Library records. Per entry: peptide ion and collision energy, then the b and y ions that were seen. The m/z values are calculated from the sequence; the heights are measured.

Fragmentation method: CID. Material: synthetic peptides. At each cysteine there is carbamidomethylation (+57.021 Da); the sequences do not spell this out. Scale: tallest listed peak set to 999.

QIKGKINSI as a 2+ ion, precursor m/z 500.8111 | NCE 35
214.137 185 b4++
219.134 184 y2
242.150 129 b2
278.184 1 b5++
287.682 3 y5++
316.192 56 y6++
333.177 107 y3
370.245 58 b3
380.240 275 y7++
391.748 82 b7++
427.266 522 b4
435.264 544 b8++
436.782 106 y8++
446.261 72 y4
555.361 45 b5
574.356 65 y5
631.377 814 y6
668.445 39 b6
759.472 999 y7
782.488 26 b7
869.520 15 b8
872.556 16 y8

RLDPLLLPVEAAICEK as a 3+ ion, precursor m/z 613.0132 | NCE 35
193.113 4 b3++
218.597 10 y3++
270.192 25 b2
275.139 11 y4++
276.155 31 y2
298.182 46 b5++
346.176 16 y6++
354.724 94 b6++
385.219 116 b3
411.266 266 b7++
436.186 204 y3
459.792 122 b8++
460.231 122 y8++
482.272 286 b4
508.758 999 y9++
509.326 455 b9++
549.270 423 y4
565.300 249 y10++
573.848 173 b10++
595.356 986 b5
620.307 164 y5
644.885 556 b12++
678.384 991 y12++
691.344 191 y6
701.427 494 b13++
708.440 422 b6
726.910 73 y13++
781.442 190 b14++
784.424 73 y14++
820.387 266 y7
821.524 726 b7
840.966 48 y15++
845.963 255 b15++
918.577 25 b8
919.455 50 y8
1016.508 333 y9
1017.646 137 b9
1129.592 10 y10
1146.688 4 b10
1242.676 4 y11
1288.762 2 b12
1561.877 2 b14

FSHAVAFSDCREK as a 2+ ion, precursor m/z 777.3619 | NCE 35
235.108 8 b2
276.155 19 y2
307.158 15 b6++
372.167 140 b3
380.692 22 b7++
424.208 10 b8++
432.257 42 y3
443.204 315 b4
471.211 35 y7++
481.722 9 b9++
542.272 484 b5
556.264 19 y9++
591.782 85 y10++
592.287 926 y4
613.309 442 b6
639.788 28 b11++
660.312 699 y11++
703.828 101 y12++
704.309 182 b12++
707.314 157 y5
760.378 504 b7
794.346 343 y6
847.410 82 b8
941.415 543 y7
962.437 358 b9
1012.452 999 y8
1111.520 553 y9
1122.467 23 b10
1182.557 290 y10
1278.568 37 b11
1319.616 7 y11
1407.611 34 b12

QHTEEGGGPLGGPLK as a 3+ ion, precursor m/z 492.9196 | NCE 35
130.602 1 y2++
147.113 47 y1
179.128 1 y3++
184.090 3 b3++
207.639 1 y4++
236.150 1 y5++
260.197 13 y2
266.125 7 b2
292.692 3 y6++
313.132 21 b5++
341.218 999 y7++
341.643 324 b6++
357.250 61 y3
367.172 21 b3
369.729 479 y8++
370.154 479 b7++
398.240 118 y9++
398.665 517 b8++
414.271 266 y4
426.751 209 y10++
447.191 225 b9++
471.293 720 y5
496.215 7 b4
503.733 260 b10++
532.244 213 b11++
555.793 5 y12++
560.755 95 b12++
584.377 104 y6
606.317 14 y13++
609.281 53 b13++
625.258 94 b5
665.823 835 b14++
674.846 3 y14++
681.429 450 y7
682.279 235 b6
738.451 84 y8
739.301 175 b7
795.472 58 y9
796.322 400 b8
852.494 35 y10
893.375 4 b9
981.536 2 y11
1006.459 2 b10
1063.480 2 b11
1120.502 1 b12
1217.555 1 b13